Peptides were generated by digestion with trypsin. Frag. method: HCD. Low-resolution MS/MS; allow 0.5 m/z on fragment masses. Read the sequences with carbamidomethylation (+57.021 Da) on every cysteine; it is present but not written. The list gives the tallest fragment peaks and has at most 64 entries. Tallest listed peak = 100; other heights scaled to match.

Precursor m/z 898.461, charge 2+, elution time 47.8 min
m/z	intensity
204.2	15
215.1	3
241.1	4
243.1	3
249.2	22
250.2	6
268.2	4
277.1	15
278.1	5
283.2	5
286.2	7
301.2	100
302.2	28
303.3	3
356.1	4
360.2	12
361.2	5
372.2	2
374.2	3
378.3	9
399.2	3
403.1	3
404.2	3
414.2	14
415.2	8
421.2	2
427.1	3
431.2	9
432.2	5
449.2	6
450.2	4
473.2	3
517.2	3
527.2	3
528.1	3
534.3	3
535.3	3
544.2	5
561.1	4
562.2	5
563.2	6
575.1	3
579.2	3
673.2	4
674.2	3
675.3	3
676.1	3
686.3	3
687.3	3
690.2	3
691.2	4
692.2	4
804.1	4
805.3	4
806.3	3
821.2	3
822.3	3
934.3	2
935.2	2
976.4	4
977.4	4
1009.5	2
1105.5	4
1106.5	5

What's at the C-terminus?
That is lysine (K).

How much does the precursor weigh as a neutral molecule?
Multiplying (m/z − 1.00728) by 2 gives a neutral mass of 1794.907 Da.

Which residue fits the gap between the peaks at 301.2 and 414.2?
The distance between the peaks is 113.0, which fits the residue mass of leucine or isoleucine (L/I), 113.1.

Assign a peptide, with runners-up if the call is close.
YLTALEEGNYDIIPGK
Conf.: very high, 99%
Other contenders: n/a

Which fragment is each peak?
204.2 -> y2, 249.2 -> a2, 277.1 -> b2, 283.2 -> y3-H2O, 301.2 -> y3, 360.2 -> b3-H2O, 378.3 -> b3, 414.2 -> y4, 421.2 -> a4, 431.2 -> b4-H2O, 449.2 -> b4, 527.2 -> y5, 534.3 -> a5, 562.2 -> b5, 691.2 -> b6, 805.3 -> y7, 976.4 -> y9, 1105.5 -> y10